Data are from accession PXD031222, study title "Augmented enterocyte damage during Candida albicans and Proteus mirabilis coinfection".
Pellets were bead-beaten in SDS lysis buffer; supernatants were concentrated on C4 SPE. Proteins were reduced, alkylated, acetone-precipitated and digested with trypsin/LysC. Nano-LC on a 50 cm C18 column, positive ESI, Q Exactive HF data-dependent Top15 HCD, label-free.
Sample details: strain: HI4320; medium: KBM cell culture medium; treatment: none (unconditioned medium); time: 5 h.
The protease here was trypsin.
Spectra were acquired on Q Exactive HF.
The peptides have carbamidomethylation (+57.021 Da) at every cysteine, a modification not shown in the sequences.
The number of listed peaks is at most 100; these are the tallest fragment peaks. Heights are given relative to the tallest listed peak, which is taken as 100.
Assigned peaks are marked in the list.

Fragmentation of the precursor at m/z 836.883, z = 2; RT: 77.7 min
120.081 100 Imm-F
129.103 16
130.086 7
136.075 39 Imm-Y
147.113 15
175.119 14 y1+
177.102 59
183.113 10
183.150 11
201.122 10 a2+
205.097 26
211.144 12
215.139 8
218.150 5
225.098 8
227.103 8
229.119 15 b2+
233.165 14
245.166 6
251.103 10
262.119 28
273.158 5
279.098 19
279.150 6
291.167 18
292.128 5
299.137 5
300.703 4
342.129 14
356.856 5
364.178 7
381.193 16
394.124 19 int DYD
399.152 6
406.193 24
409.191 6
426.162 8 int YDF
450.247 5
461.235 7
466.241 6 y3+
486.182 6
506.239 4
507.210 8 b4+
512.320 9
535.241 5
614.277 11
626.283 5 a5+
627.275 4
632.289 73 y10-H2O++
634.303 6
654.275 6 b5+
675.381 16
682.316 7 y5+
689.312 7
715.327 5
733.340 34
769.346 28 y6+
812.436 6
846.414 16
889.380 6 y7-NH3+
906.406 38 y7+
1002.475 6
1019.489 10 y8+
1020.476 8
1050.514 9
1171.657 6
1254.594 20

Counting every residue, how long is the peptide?
Number of residues: 13.

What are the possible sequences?
* LDYDFIHSSEYQR [confident, 99%]

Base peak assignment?
At m/z 120.081: Imm-F, corresponding to the immonium ion of phenylalanine.

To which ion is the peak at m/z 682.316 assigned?
The peak at m/z 682.316 is assigned to y5+, which represents the last 5 residues (SEYQR), charge 1+.

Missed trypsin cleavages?
No missed cleavages.

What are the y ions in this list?
y1, y3, y5, y6, y7 and y8.